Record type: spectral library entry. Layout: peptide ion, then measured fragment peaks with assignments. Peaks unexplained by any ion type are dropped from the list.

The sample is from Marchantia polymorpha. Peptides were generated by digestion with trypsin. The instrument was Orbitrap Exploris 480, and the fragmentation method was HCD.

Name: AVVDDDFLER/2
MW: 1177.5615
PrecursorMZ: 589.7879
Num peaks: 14
120.08 390 immonium F
143.12 999 a(2)
171.11 534 b(2)
175.12 224 y(1)
187.11 66 int VD-CO
215.10 79 int VD
215.14 87 int LE-CO
243.13 71 int LE
417.24 49 y(3)
564.31 289 y(4)
679.34 235 y(5)
794.37 346 y(6)
909.39 735 y(7)
1008.46 796 y(8)
Conf.: very high

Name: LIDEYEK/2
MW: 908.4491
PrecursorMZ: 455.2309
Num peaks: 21
129.10 259 y(1)-H2O
130.09 145 y(1)-NH3
136.08 874 immonium Y
147.11 264 y(1)
199.18 999 a(2)
217.08 63 int DE-CO
227.17 104 b(2)
229.12 81 int ID
245.08 349 int DE
258.14 257 y(2)-H2O
265.12 99 int EY-CO
276.15 318 y(2)
293.11 180 int EY
358.16 101 int IDE
408.14 178 int DEY
439.22 328 y(3)
537.18 60 int DEYE
550.25 68 y(4)-H2O
568.26 195 y(4)
683.29 987 y(5)
796.37 424 y(6)
Conf.: high

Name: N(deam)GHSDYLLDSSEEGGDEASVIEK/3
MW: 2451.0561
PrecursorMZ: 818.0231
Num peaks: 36
129.10 104 y(1)-H2O
130.09 91 y(1)-NH3
147.11 190 y(1)
189.09 81 int SE-CO
199.07 103 int SE-H2O
217.08 177 int SE
229.12 152 int LD
241.08 97 int EE-H2O
258.14 198 y(2)-H2O
259.09 102 int EE
276.15 207 y(2)
310.11 83 b(3)
389.24 278 y(3)
451.21 79 b(8) 2+
488.31 120 y(4)
494.16 78 b(5)-H2O
508.72 149 b(9) 2+
512.17 164 b(5)
575.34 227 y(5)
646.38 223 y(6)
657.23 87 b(6)-H2O
675.24 499 b(6)
770.31 110 b(7)-H2O
775.42 181 y(7)
788.32 999 b(7)
890.45 122 y(8)
901.40 406 b(8)
947.46 259 y(9)
1004.49 675 y(10)
1016.43 259 b(9)
1085.45 92 b(10)-H2O
1103.46 118 b(10)
1115.52 116 y(11)-H2O
1133.53 285 y(11)
1172.48 96 b(11)-H2O
1262.57 99 y(12)
Conf.: very high

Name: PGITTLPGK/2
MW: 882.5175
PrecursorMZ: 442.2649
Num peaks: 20
127.09 105 a(2)
129.10 246 y(1)-H2O
130.09 103 y(1)-NH3
147.11 155 y(1)
155.08 533 b(2)
186.12 60 y(2)-H2O
204.13 269 y(2)
240.17 65 a(3)
268.17 118 b(3)
283.18 68 y(3)-H2O
301.19 999 y(3)
351.20 64 b(4)-H2O
369.21 37 b(4)
452.25 73 b(5)-H2O
470.26 48 b(5)
515.32 53 y(5)
565.33 42 b(6)-H2O
616.37 176 y(6)
729.45 59 y(7)
786.47 219 y(8)
Conf.: very high

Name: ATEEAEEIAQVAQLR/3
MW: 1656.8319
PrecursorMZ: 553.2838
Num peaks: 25
145.10 208 a(2)
155.08 134 b(2)-H2O
173.09 190 b(2)
175.12 260 y(1)
200.10 250 int AQ
201.09 137 int EA
215.14 176 int EI-CO
243.13 198 int EI
259.09 190 int EE
284.12 151 b(3)-H2O
288.20 166 y(2)
299.17 146 int AQV
330.13 248 int EEA
416.26 173 y(3)
431.18 132 b(4)
487.30 999 y(4)
586.37 900 y(5)
613.25 131 b(6)-H2O
631.26 189 b(6)
697.40 194 y(6)-NH3
714.42 677 y(6)
742.29 171 b(7)-H2O
760.30 244 b(7)
768.44 131 y(7)-NH3
785.46 627 y(7)
Conf.: very high